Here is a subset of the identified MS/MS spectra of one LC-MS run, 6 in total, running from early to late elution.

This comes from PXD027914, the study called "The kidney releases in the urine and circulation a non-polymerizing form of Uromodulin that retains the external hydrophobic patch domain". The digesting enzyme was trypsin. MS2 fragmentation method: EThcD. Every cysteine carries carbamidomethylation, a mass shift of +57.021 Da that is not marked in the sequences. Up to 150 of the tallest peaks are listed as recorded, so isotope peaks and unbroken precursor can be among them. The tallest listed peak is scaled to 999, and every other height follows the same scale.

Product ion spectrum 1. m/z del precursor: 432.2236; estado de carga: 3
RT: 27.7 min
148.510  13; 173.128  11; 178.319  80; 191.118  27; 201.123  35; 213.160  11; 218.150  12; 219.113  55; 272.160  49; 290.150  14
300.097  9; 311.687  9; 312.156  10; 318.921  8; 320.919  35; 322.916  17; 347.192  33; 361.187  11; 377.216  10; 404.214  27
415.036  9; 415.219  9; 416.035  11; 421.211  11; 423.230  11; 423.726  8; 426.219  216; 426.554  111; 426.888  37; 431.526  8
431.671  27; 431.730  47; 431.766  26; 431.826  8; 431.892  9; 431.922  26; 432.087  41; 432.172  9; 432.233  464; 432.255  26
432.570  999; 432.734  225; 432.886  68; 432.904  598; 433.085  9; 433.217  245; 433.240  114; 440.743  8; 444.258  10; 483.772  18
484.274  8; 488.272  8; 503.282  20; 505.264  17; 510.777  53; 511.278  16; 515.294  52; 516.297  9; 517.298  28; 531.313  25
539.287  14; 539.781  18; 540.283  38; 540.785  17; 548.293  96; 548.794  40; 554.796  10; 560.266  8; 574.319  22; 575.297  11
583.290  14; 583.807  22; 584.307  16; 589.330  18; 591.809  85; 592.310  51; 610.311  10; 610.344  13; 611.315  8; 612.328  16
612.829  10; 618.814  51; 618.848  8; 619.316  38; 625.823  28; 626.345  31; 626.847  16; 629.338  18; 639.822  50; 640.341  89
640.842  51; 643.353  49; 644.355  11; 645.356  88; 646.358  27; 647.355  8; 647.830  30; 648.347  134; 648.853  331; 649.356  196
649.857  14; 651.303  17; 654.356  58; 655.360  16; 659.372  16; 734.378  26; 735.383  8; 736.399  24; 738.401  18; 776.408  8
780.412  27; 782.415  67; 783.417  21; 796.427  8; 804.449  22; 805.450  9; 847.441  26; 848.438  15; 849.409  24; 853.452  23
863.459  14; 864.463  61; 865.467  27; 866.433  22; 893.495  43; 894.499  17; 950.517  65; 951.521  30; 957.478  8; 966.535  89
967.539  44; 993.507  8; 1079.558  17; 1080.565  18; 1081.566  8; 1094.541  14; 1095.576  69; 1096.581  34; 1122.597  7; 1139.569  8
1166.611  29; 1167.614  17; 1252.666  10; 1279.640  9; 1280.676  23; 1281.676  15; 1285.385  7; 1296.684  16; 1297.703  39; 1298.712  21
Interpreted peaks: 218.150: y2 +AK, 440.743: y7^2+, 505.264: y8^2+ +E, 554.796: y9^2+ +V, 589.330: z5, 736.399: z6 +F, 864.463: z7 +Q, 993.507: z8 +E, 575.297: z10^2+ +GV, 560.266: c5, 957.478: c8 +FIH, 1094.541: c9 +H, 583.290: c10^2+ +A, 201.123: y2-17, 863.459: y7-17, 865.467: z7+1, 426.219: prec-18^3+, 647.830: prec^2+, 426.554: prec-18^3+ isotope, 426.888: prec-18^3+ 2nd isotope
Best match: EGVEQFIHHAK (0.99)
Elemental formula: C58H87N17O17
Calculated monoisotopic mass: 1293.6466 Da
Neutral mass: 1293.649 Da
Likely interfering peptide: LSEGLHQAIEAK, charge 3, m/z 432.57; its peaks: 347.192: y3, 531.313: y5, 659.372: y6, 796.427: y7, 966.535: y9, 1095.576: y10

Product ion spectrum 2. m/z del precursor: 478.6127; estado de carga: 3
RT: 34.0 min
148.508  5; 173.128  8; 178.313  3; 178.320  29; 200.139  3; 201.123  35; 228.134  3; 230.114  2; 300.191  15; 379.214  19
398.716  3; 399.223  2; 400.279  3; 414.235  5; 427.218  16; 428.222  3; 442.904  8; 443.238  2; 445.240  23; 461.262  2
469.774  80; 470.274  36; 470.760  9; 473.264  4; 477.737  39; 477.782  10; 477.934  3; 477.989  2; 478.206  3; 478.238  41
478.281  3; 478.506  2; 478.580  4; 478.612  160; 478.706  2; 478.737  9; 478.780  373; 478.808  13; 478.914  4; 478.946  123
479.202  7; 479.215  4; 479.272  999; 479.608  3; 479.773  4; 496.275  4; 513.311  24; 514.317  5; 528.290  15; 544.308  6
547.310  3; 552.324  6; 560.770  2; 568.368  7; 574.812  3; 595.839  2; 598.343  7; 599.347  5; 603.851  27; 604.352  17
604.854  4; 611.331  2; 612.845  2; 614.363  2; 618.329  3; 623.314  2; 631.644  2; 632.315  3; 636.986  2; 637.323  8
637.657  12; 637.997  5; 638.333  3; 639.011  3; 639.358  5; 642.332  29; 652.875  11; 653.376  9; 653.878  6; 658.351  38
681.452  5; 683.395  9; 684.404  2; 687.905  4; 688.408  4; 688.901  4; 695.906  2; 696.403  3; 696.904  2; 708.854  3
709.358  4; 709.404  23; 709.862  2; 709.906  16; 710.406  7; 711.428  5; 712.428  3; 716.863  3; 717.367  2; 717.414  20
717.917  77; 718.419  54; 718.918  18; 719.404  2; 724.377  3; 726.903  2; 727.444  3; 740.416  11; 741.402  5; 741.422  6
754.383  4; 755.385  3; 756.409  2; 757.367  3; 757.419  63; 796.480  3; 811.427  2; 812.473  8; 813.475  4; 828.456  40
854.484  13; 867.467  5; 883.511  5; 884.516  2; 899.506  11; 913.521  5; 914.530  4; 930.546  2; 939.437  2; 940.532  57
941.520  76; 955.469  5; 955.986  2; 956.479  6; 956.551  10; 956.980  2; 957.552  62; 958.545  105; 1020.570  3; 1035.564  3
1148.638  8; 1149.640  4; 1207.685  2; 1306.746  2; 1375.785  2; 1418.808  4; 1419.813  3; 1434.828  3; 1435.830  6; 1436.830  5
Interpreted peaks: 547.310: y10^2+, 603.851: y11^2+ +I, 400.279: z3 +LRK, 568.368: z5 +AP, 681.452: z6 +I, 796.480: z7 +D, 883.511: z8 +S, 1020.570: z9 +H, 595.839: z11^2+ +IG, 228.134: b2 +NI, 552.324: c5, 639.358: c6 +S, 754.383: c7 +D, 867.467: c8 +I, 1035.564: c10 +AP, 1148.638: c11 +L, 652.875: c12^2+ +R, 884.516: z8+1, 200.139: a2, 478.612: prec^3+, 717.414: prec^2+, 604.352: y11^2+ isotope, 604.854: y11^2+ 2nd isotope, 653.376: c12^2+ isotope, 653.878: c12^2+ 2nd isotope, 755.385: c7 isotope, 1149.640: c11 isotope
Best match: NIIGHSDIAPLRK (0.90)
Elemental formula: C63H108N20O18
Calculated monoisotopic mass: 1432.8150 Da
Neutral mass: 1432.816 Da

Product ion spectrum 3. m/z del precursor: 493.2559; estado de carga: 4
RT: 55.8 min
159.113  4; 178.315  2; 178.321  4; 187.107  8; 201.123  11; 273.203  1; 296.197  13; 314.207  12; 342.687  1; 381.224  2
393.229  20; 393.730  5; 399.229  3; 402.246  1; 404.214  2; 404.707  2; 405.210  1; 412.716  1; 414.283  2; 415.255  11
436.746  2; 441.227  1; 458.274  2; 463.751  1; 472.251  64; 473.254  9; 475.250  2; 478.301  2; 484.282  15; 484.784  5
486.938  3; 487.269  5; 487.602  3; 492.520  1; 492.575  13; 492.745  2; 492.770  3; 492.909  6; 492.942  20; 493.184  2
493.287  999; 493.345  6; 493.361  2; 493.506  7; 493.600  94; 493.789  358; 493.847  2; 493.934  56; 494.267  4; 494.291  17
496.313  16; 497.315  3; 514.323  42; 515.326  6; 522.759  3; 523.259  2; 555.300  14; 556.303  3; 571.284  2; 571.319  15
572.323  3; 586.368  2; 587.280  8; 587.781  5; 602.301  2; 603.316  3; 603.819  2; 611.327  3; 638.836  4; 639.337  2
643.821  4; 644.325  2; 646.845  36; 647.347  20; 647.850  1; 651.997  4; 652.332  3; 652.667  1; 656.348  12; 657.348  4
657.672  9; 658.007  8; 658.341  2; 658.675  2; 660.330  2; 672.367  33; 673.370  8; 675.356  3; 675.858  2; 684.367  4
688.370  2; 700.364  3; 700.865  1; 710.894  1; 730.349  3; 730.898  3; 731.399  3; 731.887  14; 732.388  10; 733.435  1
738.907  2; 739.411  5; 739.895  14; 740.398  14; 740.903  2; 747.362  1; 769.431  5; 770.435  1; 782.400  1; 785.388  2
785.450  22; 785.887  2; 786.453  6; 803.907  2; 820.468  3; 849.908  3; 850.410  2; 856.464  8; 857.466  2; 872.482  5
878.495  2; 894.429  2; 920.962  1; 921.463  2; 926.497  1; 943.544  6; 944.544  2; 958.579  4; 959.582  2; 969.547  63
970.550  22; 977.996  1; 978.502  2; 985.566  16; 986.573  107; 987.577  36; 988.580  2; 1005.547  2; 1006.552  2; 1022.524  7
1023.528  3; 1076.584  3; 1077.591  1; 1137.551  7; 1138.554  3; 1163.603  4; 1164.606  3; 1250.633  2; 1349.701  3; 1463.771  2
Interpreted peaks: 381.224: y3 +HPK, 412.716: y7^2+, 441.227: y8^2+ +G, 522.759: y9^2+ +Y, 587.280: y10^2+ +E, 700.364: y12^2+ +LL, 404.707: z7^2+, 785.388: z14^2+, 849.908: z15^2+ +E, 571.284: b5, 684.367: b6 +L, 342.687: b6^2+, 399.229: b7^2+ +L, 926.497: b8 +E, 463.751: b8^2+, 273.203: c2 +RV, 402.246: c3 +E, 1163.603: c10, 1250.633: c11 +S, 1349.701: c12 +V, 675.356: c12^2+, 803.907: c14^2+ +EQ, 920.962: c16^2+ +HP, 405.210: z7^2+ isotope, 523.259: y9^2+ isotope, 587.781: y10^2+ isotope, 675.858: c12^2+ isotope, 700.865: y12^2+ isotope, 785.887: z14^2+ isotope, 850.410: z15^2+ isotope, 921.463: c16^2+ isotope, 1164.606: c10 isotope
Best match: RVEADLLEYGSVEQHPK (0.90)
Elemental formula: C86H136N24O29
Calculated monoisotopic mass: 1968.9905 Da
Neutral mass: 1968.994 Da
Likely interfering peptide: LSITVPAER, charge 2, m/z 493.29; its peaks: 201.123: b2, 314.207: b3, 415.255: b4, 472.251: y4, 514.323: b5, 571.319: y5, 672.367: y6, 785.450: y7, 872.482: y8

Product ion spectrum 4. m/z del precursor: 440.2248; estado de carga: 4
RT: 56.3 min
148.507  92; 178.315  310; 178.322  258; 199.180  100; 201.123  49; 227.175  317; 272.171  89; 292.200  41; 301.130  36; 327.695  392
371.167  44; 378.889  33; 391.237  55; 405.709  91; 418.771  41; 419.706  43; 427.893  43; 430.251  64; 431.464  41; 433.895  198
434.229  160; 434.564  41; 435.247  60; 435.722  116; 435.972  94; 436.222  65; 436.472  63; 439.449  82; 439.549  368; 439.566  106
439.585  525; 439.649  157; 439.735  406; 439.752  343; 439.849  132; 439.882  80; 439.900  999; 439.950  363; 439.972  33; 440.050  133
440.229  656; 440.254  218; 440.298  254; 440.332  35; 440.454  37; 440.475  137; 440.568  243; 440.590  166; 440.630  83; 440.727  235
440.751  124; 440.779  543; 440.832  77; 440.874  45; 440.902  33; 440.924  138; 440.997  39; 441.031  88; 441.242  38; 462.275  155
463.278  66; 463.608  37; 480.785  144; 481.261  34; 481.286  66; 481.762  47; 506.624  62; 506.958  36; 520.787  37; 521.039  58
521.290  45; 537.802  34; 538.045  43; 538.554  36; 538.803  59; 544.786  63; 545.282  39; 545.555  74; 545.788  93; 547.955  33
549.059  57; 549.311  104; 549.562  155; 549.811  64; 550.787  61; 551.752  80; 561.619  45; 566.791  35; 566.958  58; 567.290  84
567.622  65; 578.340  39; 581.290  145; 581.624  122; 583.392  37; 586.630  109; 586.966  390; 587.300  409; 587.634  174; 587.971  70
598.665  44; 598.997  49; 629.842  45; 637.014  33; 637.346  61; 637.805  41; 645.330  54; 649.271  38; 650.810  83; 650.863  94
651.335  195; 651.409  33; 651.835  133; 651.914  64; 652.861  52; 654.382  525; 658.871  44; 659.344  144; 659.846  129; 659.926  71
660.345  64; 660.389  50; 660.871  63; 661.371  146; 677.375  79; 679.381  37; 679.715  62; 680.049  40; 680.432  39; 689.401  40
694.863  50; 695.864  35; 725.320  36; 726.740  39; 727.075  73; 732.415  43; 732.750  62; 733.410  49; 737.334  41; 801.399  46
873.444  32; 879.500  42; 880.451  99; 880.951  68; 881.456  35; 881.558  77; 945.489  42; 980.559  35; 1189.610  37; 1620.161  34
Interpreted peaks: 272.171: y2 +PR, 637.346: y5 +HLD, 480.785: y8^2+ +PLI, 1189.610: z10, 371.167: c3 +ESH, 694.863: c12^2+, 733.410: y6-17, 537.802: y9-17^2+, 629.842: y11-18^2+, 649.271: b6-18, 435.722: prec-18^4+, 435.972: prec-17^4+, 586.630: prec^3+, 436.222: prec-17^4+ isotope, 436.472: prec-17^4+ 2nd isotope, 481.286: y8^2+ isotope
Best match: ESHQANMPLIHLDPR (0.90)
Elemental formula: C75H120N24O23S
Calculated monoisotopic mass: 1756.8679 Da
Neutral mass: 1756.870 Da

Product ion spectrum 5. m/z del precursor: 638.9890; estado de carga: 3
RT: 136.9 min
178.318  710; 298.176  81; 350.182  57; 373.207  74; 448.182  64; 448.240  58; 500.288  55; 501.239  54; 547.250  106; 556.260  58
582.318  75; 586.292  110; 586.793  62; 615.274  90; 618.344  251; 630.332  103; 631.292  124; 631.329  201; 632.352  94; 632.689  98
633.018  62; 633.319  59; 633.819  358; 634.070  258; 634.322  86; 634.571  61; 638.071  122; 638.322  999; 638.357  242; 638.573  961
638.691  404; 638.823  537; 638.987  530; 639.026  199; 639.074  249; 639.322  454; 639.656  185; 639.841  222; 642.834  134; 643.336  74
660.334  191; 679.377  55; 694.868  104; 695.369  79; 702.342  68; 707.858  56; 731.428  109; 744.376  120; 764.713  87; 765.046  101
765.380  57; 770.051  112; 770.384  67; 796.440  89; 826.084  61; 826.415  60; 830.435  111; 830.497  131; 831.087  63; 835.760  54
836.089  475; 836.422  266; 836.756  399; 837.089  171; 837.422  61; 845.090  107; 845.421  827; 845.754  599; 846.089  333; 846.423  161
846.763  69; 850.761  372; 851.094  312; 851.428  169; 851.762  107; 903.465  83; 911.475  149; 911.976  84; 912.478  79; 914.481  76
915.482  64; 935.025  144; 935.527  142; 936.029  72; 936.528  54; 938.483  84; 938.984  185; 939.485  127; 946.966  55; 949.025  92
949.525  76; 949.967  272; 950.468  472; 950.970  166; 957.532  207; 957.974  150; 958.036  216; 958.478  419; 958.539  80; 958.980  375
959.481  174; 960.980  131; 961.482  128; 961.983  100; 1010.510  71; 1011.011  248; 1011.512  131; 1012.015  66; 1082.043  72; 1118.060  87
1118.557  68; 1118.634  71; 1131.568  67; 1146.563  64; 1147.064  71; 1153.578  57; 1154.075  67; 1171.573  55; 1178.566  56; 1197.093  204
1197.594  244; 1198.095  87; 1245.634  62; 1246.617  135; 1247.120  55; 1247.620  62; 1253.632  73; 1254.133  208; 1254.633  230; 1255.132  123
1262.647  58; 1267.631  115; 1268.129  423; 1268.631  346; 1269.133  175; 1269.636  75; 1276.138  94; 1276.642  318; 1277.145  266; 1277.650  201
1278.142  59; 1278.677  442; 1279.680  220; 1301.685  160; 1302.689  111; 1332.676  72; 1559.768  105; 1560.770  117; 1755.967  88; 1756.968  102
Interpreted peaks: 373.207: y3 +EPK, 631.292: y5 +EE, 744.376: y6 +L, 914.481: y8 +GI, 631.329: y11^2+ +ALY, 615.274: z5, 1332.676: z12, 1171.573: b11, 350.182: c3 +FGQ, 1301.685: c12, 1559.768: c14 +EE, 1267.631: b12-17, 638.987: prec^3+, 957.974: prec^2+, 639.322: prec^3+ isotope, 639.656: prec^3+ 2nd isotope, 915.482: y8 isotope, 1302.689: c12 isotope, 1560.770: c14 isotope
Best match: FGQYASALYGILEEEPK (0.90)
Elemental formula: C89H131N19O28
Calculated monoisotopic mass: 1913.9411 Da
Neutral mass: 1913.945 Da

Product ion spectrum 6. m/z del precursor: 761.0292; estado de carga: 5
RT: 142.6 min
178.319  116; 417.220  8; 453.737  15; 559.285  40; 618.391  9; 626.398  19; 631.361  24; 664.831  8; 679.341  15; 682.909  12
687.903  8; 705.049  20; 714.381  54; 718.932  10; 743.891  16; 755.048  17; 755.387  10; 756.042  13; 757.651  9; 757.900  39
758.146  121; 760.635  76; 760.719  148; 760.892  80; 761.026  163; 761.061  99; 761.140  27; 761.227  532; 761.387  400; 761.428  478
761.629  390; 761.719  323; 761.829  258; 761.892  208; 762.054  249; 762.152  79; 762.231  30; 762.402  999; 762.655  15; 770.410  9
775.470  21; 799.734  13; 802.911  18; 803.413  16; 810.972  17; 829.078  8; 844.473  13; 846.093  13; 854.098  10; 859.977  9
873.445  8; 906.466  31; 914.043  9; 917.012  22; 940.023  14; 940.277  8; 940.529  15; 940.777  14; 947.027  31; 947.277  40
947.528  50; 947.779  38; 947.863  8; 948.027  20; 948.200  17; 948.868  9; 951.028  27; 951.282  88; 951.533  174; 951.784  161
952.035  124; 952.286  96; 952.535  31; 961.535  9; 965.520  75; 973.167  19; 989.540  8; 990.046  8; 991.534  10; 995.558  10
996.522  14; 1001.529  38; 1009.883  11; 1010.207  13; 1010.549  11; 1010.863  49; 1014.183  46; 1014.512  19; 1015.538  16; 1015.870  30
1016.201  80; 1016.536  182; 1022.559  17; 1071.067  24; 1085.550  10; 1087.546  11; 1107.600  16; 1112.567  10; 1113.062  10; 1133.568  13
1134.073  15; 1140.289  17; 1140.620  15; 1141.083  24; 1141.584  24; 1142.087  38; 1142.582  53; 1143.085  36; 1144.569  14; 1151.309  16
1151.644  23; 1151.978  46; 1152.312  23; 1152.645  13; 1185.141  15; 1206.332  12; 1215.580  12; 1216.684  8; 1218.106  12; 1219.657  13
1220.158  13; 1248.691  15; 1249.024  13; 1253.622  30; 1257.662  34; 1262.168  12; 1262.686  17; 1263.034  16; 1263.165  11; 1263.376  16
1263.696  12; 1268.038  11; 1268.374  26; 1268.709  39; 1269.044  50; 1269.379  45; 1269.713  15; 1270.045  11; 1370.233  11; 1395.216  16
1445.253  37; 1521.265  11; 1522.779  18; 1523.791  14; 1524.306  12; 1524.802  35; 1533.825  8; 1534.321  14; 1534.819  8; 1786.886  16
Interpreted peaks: 626.398: y11^2+, 618.391: z11^2+, 682.909: z12^2+ +E, 1009.883: z28^3+, 1151.309: z32^3+, 1524.802: b29^2+, 775.470: c7, 961.535: c9 +DA, 989.540: c19^2+, 1219.657: c23^2+, 761.026: prec^5+, 951.028: prec^4+, 761.227: prec^5+ isotope, 761.428: prec^5+ 2nd isotope, 761.629: prec^5+ 3rd isotope, 951.282: prec^4+ isotope, 951.533: prec^4+ 2nd isotope, 951.784: prec^4+ 3rd isotope, 990.046: c19^2+ isotope, 1151.644: z32^3+ isotope, 1151.978: z32^3+ 2nd isotope, 1152.312: z32^3+ 3rd isotope, 1220.158: c23^2+ isotope
Best match: IGYLPITDATPLLVAHNNGLFEAEGIKAERPVLLR (0.90)
Elemental formula: C174H282N46O49
Calculated monoisotopic mass: 3800.0989 Da
Neutral mass: 3800.110 Da